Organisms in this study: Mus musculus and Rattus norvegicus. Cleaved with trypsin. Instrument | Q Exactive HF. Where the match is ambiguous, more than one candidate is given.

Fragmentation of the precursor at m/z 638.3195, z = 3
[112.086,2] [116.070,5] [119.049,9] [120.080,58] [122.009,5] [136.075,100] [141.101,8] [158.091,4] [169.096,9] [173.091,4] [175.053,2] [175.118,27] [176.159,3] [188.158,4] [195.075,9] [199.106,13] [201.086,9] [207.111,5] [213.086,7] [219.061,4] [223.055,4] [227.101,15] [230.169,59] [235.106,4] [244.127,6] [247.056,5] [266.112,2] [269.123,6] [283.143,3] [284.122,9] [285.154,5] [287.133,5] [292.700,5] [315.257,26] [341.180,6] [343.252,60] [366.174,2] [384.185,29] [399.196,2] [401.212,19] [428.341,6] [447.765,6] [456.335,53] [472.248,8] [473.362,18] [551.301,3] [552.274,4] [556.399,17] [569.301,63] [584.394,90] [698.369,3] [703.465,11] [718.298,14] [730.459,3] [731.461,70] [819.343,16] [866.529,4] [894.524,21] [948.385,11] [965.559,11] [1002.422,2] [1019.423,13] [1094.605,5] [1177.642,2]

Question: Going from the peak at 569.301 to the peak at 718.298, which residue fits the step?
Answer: Gap: 148.997 | Match: cysteine (C) with methylthio (MMTS) blocking | Residue mass: 148.997

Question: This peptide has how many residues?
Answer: 14 amino acid residues.

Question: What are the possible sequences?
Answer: [TMT6plex]-LLQFYAETC[Methylthio]PAPER [firm]

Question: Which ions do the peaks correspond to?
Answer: y1 at 175.118, y3 at 401.212, y4 at 472.248, y5 at 569.301, y5++ at 285.154, y6 at 718.298, y7 at 819.343, y8 at 948.385, y9 at 1019.423, b1 at 343.252, b2 at 456.335, b3 at 584.394, b4 at 731.461, b5 at 894.524, b6 at 965.559, b7 at 1094.605, y1-NH3 at 158.091, y2-NH3 at 287.133, y3-NH3 at 384.185, y5-NH3 at 552.274, b8-H2O at 1177.642, a1 at 315.257, a2 at 428.341, a3 at 556.399, a4 at 703.465, a5 at 866.529, int PA-CO at 141.101, int PA at 169.096, int AE-CO at 173.091, int PE-CO at 199.106, int AE at 201.086, int YA-CO at 207.111, int C[Methylthio]P-CO at 219.061, int PE at 227.101, int YA at 235.106, int C[Methylthio]P at 247.056, R-NH3 immonium at 112.086, F immonium at 120.080, Y immonium at 136.075, intact tag at 230.169

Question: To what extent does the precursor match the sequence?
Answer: Calculated m/z 638.3215 implies an error of -3.1 ppm.